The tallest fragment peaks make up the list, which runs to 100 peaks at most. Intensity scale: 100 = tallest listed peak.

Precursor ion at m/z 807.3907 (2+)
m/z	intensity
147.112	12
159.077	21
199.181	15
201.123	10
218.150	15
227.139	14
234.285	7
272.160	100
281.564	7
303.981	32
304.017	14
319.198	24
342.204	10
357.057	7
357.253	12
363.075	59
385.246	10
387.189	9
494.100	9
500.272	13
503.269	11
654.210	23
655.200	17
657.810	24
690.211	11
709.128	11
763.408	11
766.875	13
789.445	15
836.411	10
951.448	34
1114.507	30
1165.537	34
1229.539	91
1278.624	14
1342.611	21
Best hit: TGLIDYDQM[+15.9949]ELTAK
Match confidence: very high, 99%
Molecular formula: C69H112N16O26S | Calculated monoisotopic mass: 1612.7654 Da | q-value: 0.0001 | From protein: glycine hydroxymethyltransferase (shmt2, A9LDD9) | Position in protein: 190-203 | Species: Danio rerio | Measured neutral mass: 1612.767 Da | Residues whose order the peaks leave open: T1-G2, Q8-L11
Annotated peaks:
- 147.112: y1+ +K
- 218.150: y2+ +A
- 319.198: y3+ +T
- 836.411: y7+
- 951.448: y8+ +D
- 1114.507: y9+ +Y
- 1229.539: y10+ +D
- 1342.611: y11+ +I
- 159.077: b2+ +TG
- 272.160: b3+ +L
- 385.246: b4+ +I
- 500.272: b5+ +D
- 201.123: y2-NH3+
- 1165.537: y10-CH4SO+
- 1278.624: y11-CH4SO+
- 357.253: a4+
- 342.204: int LID

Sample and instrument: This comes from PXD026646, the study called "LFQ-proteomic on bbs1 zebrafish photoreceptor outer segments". Organism(s): Danio rerio. Recorded for this sample: material: photoreceptor outer segments (retina); genotype: bbs1 knockout; time: adult, 5 months; extract: sucrose gradient enriched outer segments. The peptides result from digestion with trypsin. Spectra were recorded on Q Exactive HF using HCD fragmentation.